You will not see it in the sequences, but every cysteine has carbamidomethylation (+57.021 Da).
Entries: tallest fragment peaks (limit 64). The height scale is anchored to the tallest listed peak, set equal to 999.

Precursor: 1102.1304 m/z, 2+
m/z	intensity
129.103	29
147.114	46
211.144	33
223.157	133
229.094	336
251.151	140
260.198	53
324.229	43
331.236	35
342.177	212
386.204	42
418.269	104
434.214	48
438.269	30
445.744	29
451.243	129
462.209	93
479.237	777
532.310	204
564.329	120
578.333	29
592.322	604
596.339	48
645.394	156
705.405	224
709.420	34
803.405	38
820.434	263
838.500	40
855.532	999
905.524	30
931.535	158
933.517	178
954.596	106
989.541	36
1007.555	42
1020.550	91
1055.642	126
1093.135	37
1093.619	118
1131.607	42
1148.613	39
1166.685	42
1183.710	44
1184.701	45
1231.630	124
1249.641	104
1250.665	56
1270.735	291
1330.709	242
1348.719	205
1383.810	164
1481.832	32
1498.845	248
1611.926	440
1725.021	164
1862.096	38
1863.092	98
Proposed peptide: NNIHILDLSQTVPLLNSALK
Conf.: 99%
Modifications: none
Molecular formula: C98H167N27O30
Mass error: +4.1 ppm
Backbone bonds with an ion: 17 of 19
Protein: Small ribosomal subunit protein uS2 (rpsB, Q57CX7)
Organism: Brucella abortus
Neutral mass: 2202.246 Da
Assignments: y1-H2O = 129.103; y1 = 147.114; int. PL = 211.144; int. IH-CO = 223.157; b2 = 229.094; int. IH = 251.151; y2 = 260.198; int. PLL = 324.229; y3 = 331.236; b3 = 342.177; int. LNSA = 386.204; y4 = 418.269; int. PLLN = 438.269; a4 = 451.243; b4-NH3 = 462.209; b4 = 479.237; y5 = 532.310; a5 = 564.329; b5 = 592.322; int. PLLNSA = 596.339; y6 = 645.394; b6 = 705.405; b7-NH3 = 803.405; b7 = 820.434; y8-NH3 = 838.500; y8 = 855.532; a8 = 905.524; y17 2+ = 931.535; b8 = 933.517; y9 = 954.596; b9 = 1020.550; y10 = 1055.642; precursor-H2O 2+ = 1093.135; precursor-NH3 2+ = 1093.619; b10 = 1148.613; y11-NH3 = 1166.685; y11 = 1183.710; b11-H2O = 1231.630; b11 = 1249.641; y12 = 1270.735; b12-H2O = 1330.709; b12 = 1348.719; y13 = 1383.810; y14-NH3 = 1481.832; y14 = 1498.845; y15 = 1611.926; y16 = 1725.021; y17 = 1862.096

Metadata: This sample is of Brucella abortus origin. Sample details: strain: 104-M; material: cells. The enzyme used for digestion was trypsin. The data come from Q Exactive.